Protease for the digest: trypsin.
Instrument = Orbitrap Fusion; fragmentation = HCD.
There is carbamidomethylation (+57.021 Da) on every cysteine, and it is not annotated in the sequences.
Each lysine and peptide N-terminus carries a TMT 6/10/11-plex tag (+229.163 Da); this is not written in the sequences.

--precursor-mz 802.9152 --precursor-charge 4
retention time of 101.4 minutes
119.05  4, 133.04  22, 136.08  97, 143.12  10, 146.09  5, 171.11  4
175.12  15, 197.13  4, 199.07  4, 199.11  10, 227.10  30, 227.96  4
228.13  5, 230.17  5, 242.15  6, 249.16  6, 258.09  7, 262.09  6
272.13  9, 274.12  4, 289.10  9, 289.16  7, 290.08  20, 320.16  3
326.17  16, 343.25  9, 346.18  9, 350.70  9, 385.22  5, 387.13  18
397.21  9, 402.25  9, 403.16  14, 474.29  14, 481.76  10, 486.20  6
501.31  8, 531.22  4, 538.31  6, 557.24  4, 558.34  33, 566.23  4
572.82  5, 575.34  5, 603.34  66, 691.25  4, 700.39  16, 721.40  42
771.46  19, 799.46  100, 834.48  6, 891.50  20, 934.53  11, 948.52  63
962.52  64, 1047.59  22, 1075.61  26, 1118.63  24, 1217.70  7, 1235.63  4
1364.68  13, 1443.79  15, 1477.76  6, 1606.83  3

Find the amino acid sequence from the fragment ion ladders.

The precursor's neutral mass is 3207.632 Da, given m/z 802.9152 and charge 4+.

y series read C-terminus first; origin at water plus a proton (19.018):
y1 175.12: +156.10 = R
y2 289.16: +114.04 = N
y3 402.25: +113.09 = L/I
y4 501.31: +99.06 = V
y5 558.34: +57.03 = G
y6 721.40: +163.06 = Y
y7 834.48: +113.08 = L/I
y8 891.50: +57.02 = G
y9 948.52: +57.02 = G
y10 1047.59: +99.07 = V
y11 1118.63: +71.04 = A
y12 1217.70: +99.07 = V
y14 1443.79: +226.09 = a gap that could be E + P
MH+ exceeds the last y ion by 1764.85, corresponding to residues left unassigned

b-ion ladder, read starting at the N-terminus, from a single proton (1.007):
b1 343.25: +342.24 = L/I with the terminal +229.16
b2 474.29: +131.04 = M
b3 603.34: +129.05 = E
b4 700.39: +97.05 = P
b5 799.46: +99.07 = V
b6 962.52: +163.06 = Y
b7 1075.61: +113.09 = L/I
b8 1235.63: +160.02 = C(+57.02)
b9 1364.68: +129.05 = E
b10 1477.76: +113.08 = L/I

Given the precursor mass, the b ion at 1477.76 and the y ion at 1443.79 break bonds that are 288.10 apart: a gap that could be C(+57.02) + Q

What the steps support is LMEPVYLCEL{288.10}{226.09}VAVGGLYGVLNR; they leave the rest open. Any L could be I.

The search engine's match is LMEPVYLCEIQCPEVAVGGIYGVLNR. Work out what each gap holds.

Gap 288.10 -> QC[+57.0215] (288.089)
Gap 226.09 -> PE (226.095)
Total: 3207.633 Da calculated, 3207.632 Da from the precursor.

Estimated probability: 0.99
Assignments: 799.46 = b5, 136.08 = imm(Y), 603.34 = b3, 962.52 = b6, 948.52 = y9, 721.40 = y6, 558.34 = y5, 227.10 = internal EP, 1075.61 = b7, 1118.63 = y11, 1047.59 = y10, 133.04 = imm(C(cam)), 290.08 = internal CE, 891.50 = y8, 771.46 = a5, 387.13 = internal CPE, 326.17 = internal EPV, 700.39 = b4, 1443.79 = y14, 175.12 = y1, 474.29 = b2, 403.16 = internal LCE, 1364.68 = b9, 934.53 = a6, 199.11 = internal EP-CO, 143.12 = internal VA-CO, 397.21 = internal PEVA, 402.25 = y3, 343.25 = b1, 289.10 = internal QC, 272.13 = y2-NH3, 501.31 = y4, 1217.70 = y12, 289.16 = y2, 258.09 = internal CP, 486.20 = internal CPEV, 242.15 = internal IQ, 834.48 = y7, 262.09 = internal CE-CO, 1477.76 = b10, 230.17 = intact tag, 228.13 = internal LN, 575.34 = a3, 385.22 = y3-NH3, 274.12 = internal LC, 1235.63 = b8, 171.11 = internal VA, 197.13 = internal PV, 566.23 = internal YLCE, 531.22 = internal CEIQ, 320.16 = internal YGV